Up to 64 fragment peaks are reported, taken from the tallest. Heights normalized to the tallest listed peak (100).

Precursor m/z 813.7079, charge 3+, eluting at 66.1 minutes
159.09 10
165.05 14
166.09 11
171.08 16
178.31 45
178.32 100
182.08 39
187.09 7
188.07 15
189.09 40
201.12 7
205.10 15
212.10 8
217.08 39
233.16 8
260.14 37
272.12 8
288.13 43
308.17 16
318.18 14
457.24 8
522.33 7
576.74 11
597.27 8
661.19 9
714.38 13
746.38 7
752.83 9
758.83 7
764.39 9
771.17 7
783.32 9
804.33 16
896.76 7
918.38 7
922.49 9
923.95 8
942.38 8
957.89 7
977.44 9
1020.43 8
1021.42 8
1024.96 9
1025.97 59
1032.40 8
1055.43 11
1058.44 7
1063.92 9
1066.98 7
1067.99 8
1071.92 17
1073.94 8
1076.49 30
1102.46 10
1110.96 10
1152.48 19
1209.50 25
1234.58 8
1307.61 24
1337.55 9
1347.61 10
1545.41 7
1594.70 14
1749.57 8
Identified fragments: y1 at 182.08 | y9 at 1055.43 | y10 at 1152.48 | y10++ at 576.74 | y11 at 1209.50 | y12 at 1337.55 | y15 at 1594.70 | y19++ at 977.44 | y20++ at 1025.97 | y21++ at 1076.49 | b2 at 288.13 | a2 at 260.14 | internal PSS at 272.12 | internal PSSGK at 457.24 | immonium W at 159.09
Best match: TWTPSSGKSAVQGPPERDLCGCY
Est. probability: 90%
Theoretical neutral mass: 2438.0995 Da; Error: +1.0 ppm; Matched intensity: 33%; Backbone bonds with an ion: 9 of 22; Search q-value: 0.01; Neutral mass: 2438.102 Da; Order not fixed by the main ion series: T1-W2, S5-K8, S9-V11, P15-C22

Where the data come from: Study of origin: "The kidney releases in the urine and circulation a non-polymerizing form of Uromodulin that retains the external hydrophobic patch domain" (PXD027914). The specimen is from Homo sapiens. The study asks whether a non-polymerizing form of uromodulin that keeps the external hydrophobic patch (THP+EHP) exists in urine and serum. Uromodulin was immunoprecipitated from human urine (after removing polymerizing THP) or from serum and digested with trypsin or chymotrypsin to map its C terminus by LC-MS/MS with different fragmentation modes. Sample conditions: method: Orbitrap Fusion Lumos, chymotrypsin digest, EThcD. The protease here was chymotrypsin. Fragmentation by HCD.